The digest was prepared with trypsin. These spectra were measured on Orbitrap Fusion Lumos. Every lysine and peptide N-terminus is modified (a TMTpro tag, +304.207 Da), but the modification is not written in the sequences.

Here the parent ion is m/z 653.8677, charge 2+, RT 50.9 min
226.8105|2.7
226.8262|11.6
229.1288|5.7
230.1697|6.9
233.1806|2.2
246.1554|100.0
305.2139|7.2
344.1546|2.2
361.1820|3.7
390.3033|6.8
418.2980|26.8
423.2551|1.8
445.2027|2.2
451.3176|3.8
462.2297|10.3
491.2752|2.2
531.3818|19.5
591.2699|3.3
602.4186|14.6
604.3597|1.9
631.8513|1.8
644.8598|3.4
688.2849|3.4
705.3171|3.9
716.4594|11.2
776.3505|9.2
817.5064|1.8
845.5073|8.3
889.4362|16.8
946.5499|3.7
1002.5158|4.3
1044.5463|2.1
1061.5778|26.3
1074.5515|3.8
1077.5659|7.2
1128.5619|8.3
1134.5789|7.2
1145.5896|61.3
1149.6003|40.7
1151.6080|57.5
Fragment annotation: 246.16 (y2 +AR), 361.18 (y3 +D), 462.23 (y4 +T), 591.27 (y5 +E), 705.32 (y6 +N), 776.35 (y7 +A), 889.44 (y8 +L), 418.30 (b1 +L), 531.38 (b2 +L), 602.42 (b3 +A), 716.46 (b4 +N), 845.51 (b5 +E), 946.55 (b6 +T), 1061.58 (b7 +D), 229.13 (y2-NH3), 344.15 (y3-NH3), 445.20 (y4-NH3), 688.28 (y6-NH3), 1044.55 (b7-NH3), 390.30 (a1), 817.51 (a5), 644.86 (p-H2O(2+)), 305.21 (cleaved tag)
First choice: LLANETDAR
How sure: near certain
Formula: C49[13C]7H96N14[15N]2O19
Calculated monoisotopic mass: 1305.7213 Da
Error: -0.4 ppm
Matched intensity: 57%
Cleavages seen: 7 of 8
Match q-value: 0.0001
Residues the ladder does not order: A8-R9